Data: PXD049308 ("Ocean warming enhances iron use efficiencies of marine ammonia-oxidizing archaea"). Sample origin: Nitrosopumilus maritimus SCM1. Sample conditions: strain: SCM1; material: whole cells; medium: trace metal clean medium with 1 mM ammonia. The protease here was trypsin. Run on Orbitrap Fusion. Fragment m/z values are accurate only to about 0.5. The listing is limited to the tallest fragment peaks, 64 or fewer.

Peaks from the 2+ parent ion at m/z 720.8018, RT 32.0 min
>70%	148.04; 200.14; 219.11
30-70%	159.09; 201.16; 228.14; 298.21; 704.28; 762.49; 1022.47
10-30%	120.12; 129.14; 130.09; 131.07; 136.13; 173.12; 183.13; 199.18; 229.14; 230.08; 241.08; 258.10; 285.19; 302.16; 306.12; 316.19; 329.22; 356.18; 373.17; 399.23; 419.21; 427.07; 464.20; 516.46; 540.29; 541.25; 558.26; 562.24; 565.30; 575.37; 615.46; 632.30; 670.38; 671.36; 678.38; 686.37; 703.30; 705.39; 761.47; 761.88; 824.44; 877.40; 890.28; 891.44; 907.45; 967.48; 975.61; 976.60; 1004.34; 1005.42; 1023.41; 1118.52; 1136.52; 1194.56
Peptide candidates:
#1 QEDANYWDLSAE: 99%
Modified residues: none | Elemental formula: C62H85N15O25 | Error: +3.4 ppm | Share of listed intensity explained: 45% | Cleavages seen: 8 of 11 | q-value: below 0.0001 | Neutral mass: 1439.589 Da | Order taken from the database: Q1-E2, A4-N5, Y6-W7
Peak labels:
136.13: imm Y
148.04: y1
159.09: imm W
219.11: y2
241.08: b2-NH3
258.10: b2
306.12: y3
356.18: b3-NH3
373.17: b3
419.21: y4
427.07: b4-NH3
540.29: b5-H2O
541.25: b5-NH3
558.26: b5
703.30: b6-H2O
704.28: b6-NH3
705.39: b6-NH3 isotope
890.28: b7-NH3
907.45: b7
1004.34: b8-H2O
1022.47: b8
1023.41: b8 isotope
1118.52: b9-NH3
1194.56: a10